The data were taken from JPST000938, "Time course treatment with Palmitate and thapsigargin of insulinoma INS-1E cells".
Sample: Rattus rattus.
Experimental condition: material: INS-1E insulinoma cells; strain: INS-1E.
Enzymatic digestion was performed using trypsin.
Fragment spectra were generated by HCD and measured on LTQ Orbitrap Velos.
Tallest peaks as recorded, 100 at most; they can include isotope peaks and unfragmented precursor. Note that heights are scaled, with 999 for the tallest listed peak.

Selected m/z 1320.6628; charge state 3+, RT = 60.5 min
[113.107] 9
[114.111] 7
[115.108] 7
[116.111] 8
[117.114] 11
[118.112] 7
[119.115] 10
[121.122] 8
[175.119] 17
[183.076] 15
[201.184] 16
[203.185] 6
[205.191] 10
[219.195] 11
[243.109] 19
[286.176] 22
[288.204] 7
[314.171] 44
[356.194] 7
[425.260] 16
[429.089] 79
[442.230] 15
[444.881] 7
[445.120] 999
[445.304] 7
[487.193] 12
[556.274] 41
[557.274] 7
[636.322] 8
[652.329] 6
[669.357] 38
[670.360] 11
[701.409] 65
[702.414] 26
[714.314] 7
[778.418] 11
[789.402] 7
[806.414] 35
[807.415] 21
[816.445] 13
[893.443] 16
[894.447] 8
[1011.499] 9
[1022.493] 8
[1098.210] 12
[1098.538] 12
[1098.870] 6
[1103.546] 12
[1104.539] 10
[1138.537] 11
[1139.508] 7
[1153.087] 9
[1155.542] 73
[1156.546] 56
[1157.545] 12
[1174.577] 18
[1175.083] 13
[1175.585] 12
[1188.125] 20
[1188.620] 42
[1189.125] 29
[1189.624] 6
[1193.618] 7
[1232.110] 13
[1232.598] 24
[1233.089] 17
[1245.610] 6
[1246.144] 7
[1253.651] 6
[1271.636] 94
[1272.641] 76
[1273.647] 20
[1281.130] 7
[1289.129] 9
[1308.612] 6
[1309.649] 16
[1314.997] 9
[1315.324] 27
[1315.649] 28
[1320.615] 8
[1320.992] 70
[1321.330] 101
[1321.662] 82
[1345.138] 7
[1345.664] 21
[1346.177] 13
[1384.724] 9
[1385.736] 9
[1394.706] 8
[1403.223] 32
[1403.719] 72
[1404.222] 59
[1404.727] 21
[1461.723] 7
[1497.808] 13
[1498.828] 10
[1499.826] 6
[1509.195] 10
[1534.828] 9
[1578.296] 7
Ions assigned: 175.12 (y1), 288.20 (y2), 425.26 (y3), 701.41 (y5), 816.45 (y6), 1103.55 (y9), 1174.58 (y10), 1271.64 (y11), 636.32 (y11²⁺), 1384.72 (y12), 1497.81 (y13), 1188.13 (y19²⁺), 1403.22 (y23²⁺), 314.17 (b3), 442.23 (b4), 556.27 (b5), 669.36 (b6), 806.41 (b7), 893.44 (b8), 1155.54 (b10), 1394.71 (y23-NH3²⁺), 183.08 (b2-H2O), 652.33 (b6-NH3), 1022.49 (b9-H2O), 286.18 (a3), 778.42 (a7), 1315.00 (p-NH3³⁺), 356.19 (internal-IQN), 487.19 (internal-HSFD), 113.11 (tag reporter), 114.11 (tag reporter), 115.11 (tag reporter), 116.11 (tag reporter), 117.11 (tag reporter), 118.11 (tag reporter), 119.12 (tag reporter), 121.12 (tag reporter), 557.27 (b5+i), 670.36 (b6+i), 702.41 (y5+i), 807.42 (b7+i), 894.45 (b8+i), 1104.54 (y9+i), 1156.55 (b10+i), 1157.55 (b10+2i), 1175.59 (y10+i), 1188.62 (y19²⁺+i), 1189.13 (y19²⁺+2i), 1189.62 (y19²⁺+3i), 1272.64 (y11+i), 1273.65 (y11+2i), 1315.32 (p-NH3³⁺+i), 1315.65 (p-NH3³⁺+2i), 1385.74 (y12+i), 1403.72 (y23²⁺+i), 1404.22 (y23²⁺+2i), 1404.73 (y23²⁺+3i), 1498.83 (y13+i), 1499.83 (y13+2i)
Sequence: (ac)-SAIQNLHSFDPFADASK(itraq8)GDDLLPAGTEDYIHIR
Confidence: firm, 99%
Mods: acetylation on the N-terminus and an iTRAQ 8-plex tag on K17; Elemental formula: C169[13C]7H267N46[15N]O57; Cleavages seen: 18 of 32; Protein: RCG33041, isoform CRA_a (Eif1, A6HJ23)